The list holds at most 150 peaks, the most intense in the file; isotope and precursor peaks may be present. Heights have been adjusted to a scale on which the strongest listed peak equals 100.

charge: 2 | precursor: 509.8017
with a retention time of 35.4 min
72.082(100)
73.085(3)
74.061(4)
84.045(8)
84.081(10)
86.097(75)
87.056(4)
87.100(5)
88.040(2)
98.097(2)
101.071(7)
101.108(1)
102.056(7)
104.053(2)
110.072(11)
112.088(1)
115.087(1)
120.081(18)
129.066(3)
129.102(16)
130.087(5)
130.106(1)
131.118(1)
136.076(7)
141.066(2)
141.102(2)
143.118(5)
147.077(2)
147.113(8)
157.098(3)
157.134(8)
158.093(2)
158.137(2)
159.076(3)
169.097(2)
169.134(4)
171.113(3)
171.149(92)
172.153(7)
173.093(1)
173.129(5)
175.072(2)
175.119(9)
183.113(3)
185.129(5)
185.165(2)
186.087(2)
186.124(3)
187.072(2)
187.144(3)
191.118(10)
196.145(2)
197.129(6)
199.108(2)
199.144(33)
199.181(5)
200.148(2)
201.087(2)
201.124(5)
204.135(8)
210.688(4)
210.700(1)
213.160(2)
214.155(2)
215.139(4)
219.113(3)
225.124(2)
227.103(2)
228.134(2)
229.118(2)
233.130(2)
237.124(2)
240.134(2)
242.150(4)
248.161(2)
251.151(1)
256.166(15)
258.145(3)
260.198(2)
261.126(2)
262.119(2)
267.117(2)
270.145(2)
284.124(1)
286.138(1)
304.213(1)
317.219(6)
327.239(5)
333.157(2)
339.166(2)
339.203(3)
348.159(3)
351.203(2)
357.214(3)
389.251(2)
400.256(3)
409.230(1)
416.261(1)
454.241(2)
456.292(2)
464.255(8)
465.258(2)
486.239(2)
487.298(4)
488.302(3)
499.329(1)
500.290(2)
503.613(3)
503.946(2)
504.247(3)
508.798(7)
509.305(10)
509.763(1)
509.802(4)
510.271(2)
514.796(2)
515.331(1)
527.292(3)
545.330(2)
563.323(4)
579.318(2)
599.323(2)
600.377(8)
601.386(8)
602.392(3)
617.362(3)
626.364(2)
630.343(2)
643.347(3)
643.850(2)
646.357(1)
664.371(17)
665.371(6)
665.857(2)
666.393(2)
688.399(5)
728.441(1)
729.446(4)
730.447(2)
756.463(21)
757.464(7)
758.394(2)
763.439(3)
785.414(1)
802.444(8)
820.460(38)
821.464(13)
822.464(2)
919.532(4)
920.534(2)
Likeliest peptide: VVGVTVM(ox)IGK
Estimated confidence: very strong, 99%
Modified residues: oxidation on M7 | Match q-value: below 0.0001 | Protein match: Metalloprotease PmbA (pmbA, Q0K887) | Residues: 66-75 | Precursor neutral mass: 1017.589 Da | Order not shown by the fragments: none
Fragment ions: 72.082 = V immonium, 73.085 = V immonium M+1, 74.061 = T immonium, 84.081 = K-NH3 immonium, 86.097 = L/I immonium, 87.100 = L/I immonium M+1, 101.108 = K immonium, 104.053 = M immonium, 129.102 = y1-H2O, 130.087 = y1-NH3, 130.106 = y1-H2O M+1, 143.118 = internal IG-CO, 147.113 = y1, 157.098 = internal VG, 171.113 = internal IG, 171.149 = a2, 172.153 = a2 M+1, 173.129 = internal VT-CO, 183.113 = internal VT-H2O, 186.124 = y2-H2O, 199.144 = b2, 200.148 = b2 M+1, 201.124 = internal VT, 204.135 = y2, 233.130 = internal M(ox)I-CO, 240.134 = internal GVT-H2O, 256.166 = b3, 258.145 = internal GVT, 261.126 = internal M(ox)I, 317.219 = y3, 348.159 = internal TVM(ox), 357.214 = internal VGVT, 400.256 = y4-CH4SO, 464.255 = y4, 465.258 = y4 M+1, 509.802 = precursor^2+, 563.323 = y5, 600.377 = y6-CH4SO, 646.357 = y6-H2O, 664.371 = y6, 665.371 = y6 M+1, 756.463 = y8-CH4SO, 757.464 = y8-CH4SO M+1, 763.439 = y7, 802.444 = y8-H2O, 820.460 = y8, 821.464 = y8 M+1, 822.464 = y8 M+2, 919.532 = y9, 920.534 = y9 M+1
Another precursor seems to contribute: AFNAEVTLR, charge 2, m/z 510.78; its peaks: 175.119 = y1, 219.113 = b2, 333.157 = b3, 389.251 = y3, 617.362 = y5, 688.399 = y6

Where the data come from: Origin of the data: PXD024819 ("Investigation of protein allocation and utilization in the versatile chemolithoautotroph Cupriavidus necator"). The sample was sourced from Cupriavidus necator H16. Recorded for this sample: strain: H16 (DSM 428); genome: GCA_000009285.2; material: whole cells; setting: chemostat steady state; medium: minimal medium, ammonium limitation (fructose carbon source); dilution rate: 0.25 per hour. Protein digestion was performed with trypsin. These are HCD spectra acquired on Q Exactive HF.